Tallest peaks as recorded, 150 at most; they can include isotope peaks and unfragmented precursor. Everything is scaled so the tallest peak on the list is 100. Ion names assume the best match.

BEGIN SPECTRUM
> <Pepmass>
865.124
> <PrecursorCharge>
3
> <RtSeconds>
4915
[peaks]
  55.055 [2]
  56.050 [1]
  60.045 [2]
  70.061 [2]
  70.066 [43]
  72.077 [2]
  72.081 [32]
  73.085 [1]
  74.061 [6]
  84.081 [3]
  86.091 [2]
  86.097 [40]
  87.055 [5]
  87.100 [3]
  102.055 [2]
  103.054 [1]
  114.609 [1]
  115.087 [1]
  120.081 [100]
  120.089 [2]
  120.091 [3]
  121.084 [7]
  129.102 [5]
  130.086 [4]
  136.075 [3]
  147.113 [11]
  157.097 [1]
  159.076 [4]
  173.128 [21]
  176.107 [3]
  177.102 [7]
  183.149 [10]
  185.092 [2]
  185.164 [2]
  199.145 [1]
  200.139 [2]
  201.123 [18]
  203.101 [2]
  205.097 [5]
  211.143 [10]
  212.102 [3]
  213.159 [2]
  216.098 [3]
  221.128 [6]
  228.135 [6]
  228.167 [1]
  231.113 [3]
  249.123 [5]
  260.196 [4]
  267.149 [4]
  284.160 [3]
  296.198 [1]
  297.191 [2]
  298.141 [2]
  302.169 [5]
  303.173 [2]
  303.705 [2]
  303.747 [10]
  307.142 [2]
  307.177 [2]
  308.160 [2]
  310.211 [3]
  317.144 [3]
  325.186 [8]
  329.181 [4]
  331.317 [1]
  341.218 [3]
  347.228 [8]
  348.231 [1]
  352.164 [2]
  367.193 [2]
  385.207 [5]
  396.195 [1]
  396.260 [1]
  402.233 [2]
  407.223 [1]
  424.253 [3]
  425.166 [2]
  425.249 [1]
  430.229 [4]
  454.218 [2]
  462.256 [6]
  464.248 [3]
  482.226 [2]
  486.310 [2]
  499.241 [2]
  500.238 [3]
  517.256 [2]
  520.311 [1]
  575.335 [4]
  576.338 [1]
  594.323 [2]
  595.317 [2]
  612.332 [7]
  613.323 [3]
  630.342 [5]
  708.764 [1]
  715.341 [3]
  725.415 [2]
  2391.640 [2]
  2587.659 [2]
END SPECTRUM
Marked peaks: 147.113 = y1 | 74.061 = y1 2+ | 260.196 = y2 | 347.228 = y3 | 462.256 = y4 | 575.335 = y5 | 201.123 = b2 | 302.169 = b3 | 517.256 = b5 | 630.342 = b6 | 129.102 = y1-H2O | 130.086 = y1-NH3 | 284.160 = b3-H2O | 385.207 = b4-H2O | 499.241 = b5-H2O | 500.238 = b5-NH3 | 612.332 = b6-H2O | 613.323 = b6-NH3 | 725.415 = b7-H2O | 60.045 = a1 | 173.128 = a2 | 157.097 = int. VG | 159.076 = int. TG | 177.102 = int. GF-CO | 183.149 = int. PL-CO | 185.092 = int. TT-H2O | 185.164 = int. LV-CO | 200.139 = int. NL-CO | 203.101 = int. TT | 205.097 = int. GF | 211.143 = int. PL | 212.102 = int. NP | 213.159 = int. LV | 216.098 = int. TN | 221.128 = int. FT-CO | 228.135 = int. NL | 231.113 = int. FT-H2O | 249.123 = int. FT | 310.211 = int. PLV | 317.144 = int. TTN | 325.186 = int. INP | 329.181 = int. TNL | 341.218 = int. NLI | 352.164 = int. GFF | 424.253 = int. NPLV | 430.229 = int. LTTN | 70.066 = P immonium | 72.081 = V immonium | 84.081 = K-NH3 immonium | 86.097 = L/I immonium | 87.055 = N immonium | 120.081 = F immonium | 73.085 = V immonium isotope | 87.100 = L/I immonium isotope | 121.084 = F immonium isotope | 303.173 = b3 isotope | 348.231 = y3 isotope | 576.338 = y5 isotope
Proposed peptide: SLTTNLINPLVGFFTGGGNDLDSLK (high, 90%)
Modifications: none
Chemical formula: C116H185N29O38
Theoretical neutral mass: 2592.3435 Da
Cleavages seen: 9 of 24
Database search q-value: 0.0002
Protein match: Large-conductance mechanosensitive channel (mscL2, A0A3F3H245)
Position in protein: 35-59
Taxon: Fructobacillus tropaeoli
Observed mass: 2592.350 Da
Order taken from the database: S1-L2, T4-N5, I7-D20

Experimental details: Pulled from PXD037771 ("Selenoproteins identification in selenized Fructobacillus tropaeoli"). The sample was prepared from Fructobacillus tropaeoli. Sample conditions: strain: CRL 2034; material: cell-free extract; medium: MRSf; time: 24 h growth; extract: size-exclusion chromatography selenium peak fraction, trypsin digest. The peptides result from digestion with trypsin. MS2 spectra: HCD, acquired on Q Exactive HF.